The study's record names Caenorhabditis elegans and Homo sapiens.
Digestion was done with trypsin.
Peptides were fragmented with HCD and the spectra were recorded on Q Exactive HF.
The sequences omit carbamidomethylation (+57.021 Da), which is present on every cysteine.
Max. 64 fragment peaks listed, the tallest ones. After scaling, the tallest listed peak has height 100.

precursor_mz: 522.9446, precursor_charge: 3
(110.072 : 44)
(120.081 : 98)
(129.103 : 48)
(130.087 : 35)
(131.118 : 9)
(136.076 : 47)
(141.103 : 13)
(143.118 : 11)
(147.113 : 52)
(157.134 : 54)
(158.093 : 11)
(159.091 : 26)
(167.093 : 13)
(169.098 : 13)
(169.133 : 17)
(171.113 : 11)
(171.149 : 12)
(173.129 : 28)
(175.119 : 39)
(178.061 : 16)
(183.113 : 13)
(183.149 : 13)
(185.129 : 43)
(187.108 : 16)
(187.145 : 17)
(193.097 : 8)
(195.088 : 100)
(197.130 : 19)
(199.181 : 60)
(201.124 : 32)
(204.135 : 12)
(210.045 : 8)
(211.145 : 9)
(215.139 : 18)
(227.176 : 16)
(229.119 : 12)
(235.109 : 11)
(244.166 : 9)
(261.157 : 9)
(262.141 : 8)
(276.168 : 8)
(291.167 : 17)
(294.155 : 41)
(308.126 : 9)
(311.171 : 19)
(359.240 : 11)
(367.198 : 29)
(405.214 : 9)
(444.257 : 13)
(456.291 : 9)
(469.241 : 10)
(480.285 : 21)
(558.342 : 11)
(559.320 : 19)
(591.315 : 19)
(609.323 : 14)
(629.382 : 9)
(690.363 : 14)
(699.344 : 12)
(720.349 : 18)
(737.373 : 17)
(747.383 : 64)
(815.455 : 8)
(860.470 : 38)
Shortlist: {"APVNSFTIQEIGYK": 0.99}
Mods: none
Chemical formula: C72H111N17O22
Calculated mass: 1565.8090 Da
Precursor mass error: +1.9 ppm
From protein: Dystroglycan 1 (dgn-1, Q22629)
Position in protein: 373-386
Species: Caenorhabditis elegans
What each peak is: 120.08 immonium F, 129.10 y1-H2O, 130.09 y1-NH3, 136.08 immonium Y, 141.10 a2, 147.11 y1, 169.10 b2, 311.17 int. PVN, 367.20 y3, 469.24 b5, 480.29 y4, 591.32 y5-H2O, 609.32 y5, 699.34 b7-H2O, 720.35 y6-NH3, 737.37 y6